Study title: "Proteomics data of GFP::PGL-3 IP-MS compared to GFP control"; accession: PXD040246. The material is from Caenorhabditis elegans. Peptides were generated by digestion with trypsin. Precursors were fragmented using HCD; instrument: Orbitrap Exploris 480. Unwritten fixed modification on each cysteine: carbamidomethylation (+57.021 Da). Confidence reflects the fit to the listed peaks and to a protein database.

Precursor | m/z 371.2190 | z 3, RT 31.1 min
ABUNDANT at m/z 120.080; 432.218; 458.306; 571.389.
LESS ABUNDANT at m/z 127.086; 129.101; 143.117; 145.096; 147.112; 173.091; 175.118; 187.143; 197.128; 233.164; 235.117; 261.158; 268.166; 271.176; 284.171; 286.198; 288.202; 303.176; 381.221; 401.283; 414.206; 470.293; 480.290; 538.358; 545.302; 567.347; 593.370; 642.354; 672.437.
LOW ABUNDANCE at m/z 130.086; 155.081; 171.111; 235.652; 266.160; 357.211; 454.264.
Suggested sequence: IKLDPLEQR
Est. probability: 99%
Not ruled out: nothing close
Mods: none; Elemental formula: C49H86N14O15; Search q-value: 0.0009; From protein: Protein pat-12 (pat-12, Q95QA6); Protein positions: 129-137; Taxon: Caenorhabditis elegans; Order taken from the database: I1-D4
Marked peaks:
175.12	y1
303.18	y2
432.22	y3
545.30	y4
642.35	y5
470.29	b4
235.65	b4++
567.35	b5
414.21	y3-H2O